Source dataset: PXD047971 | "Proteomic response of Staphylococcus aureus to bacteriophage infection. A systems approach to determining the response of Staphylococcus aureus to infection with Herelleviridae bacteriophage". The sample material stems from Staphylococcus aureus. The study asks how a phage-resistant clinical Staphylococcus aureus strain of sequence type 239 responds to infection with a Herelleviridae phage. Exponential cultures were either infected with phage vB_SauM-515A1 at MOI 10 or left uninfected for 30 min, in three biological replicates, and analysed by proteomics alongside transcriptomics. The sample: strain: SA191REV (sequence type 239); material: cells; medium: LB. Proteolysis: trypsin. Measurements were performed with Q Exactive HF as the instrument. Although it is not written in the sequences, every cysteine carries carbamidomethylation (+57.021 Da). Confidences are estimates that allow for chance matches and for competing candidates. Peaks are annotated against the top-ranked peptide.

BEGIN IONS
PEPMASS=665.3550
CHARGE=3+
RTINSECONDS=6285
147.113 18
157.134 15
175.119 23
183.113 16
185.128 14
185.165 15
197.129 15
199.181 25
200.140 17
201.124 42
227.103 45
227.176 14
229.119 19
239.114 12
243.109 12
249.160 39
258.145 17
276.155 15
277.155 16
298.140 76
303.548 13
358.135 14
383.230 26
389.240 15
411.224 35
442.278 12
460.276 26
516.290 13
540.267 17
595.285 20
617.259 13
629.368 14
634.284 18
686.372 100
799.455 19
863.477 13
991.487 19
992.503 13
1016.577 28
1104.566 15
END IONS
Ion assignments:
686.372,y6
298.140,PEA internal
249.160,a2
411.224,IPEA internal
460.276,y4
799.455,y7
147.113,y1
634.284,b5
540.267,PEAIE internal
258.145,y2-H2O
277.155,b2
389.240,y3
276.155,y2
358.135,DNQ internal
617.259,b5-NH3
Possible peptides:
1. YLDNQYLTAIIPEAIEK	confident
Formula: C92H144N20O29 | Theoretical neutral mass: 1993.0408 Da | From protein: Arginine--tRNA ligase (argS, Q932F6) | Location: 92-108 | Species: Staphylococcus aureus | Neutral mass: 1993.043 Da | Cleavage: one end was not made by the enzyme | Order not fixed by the main ion series: Y1-L2, D3-Q5, Y6-I10, P12-E13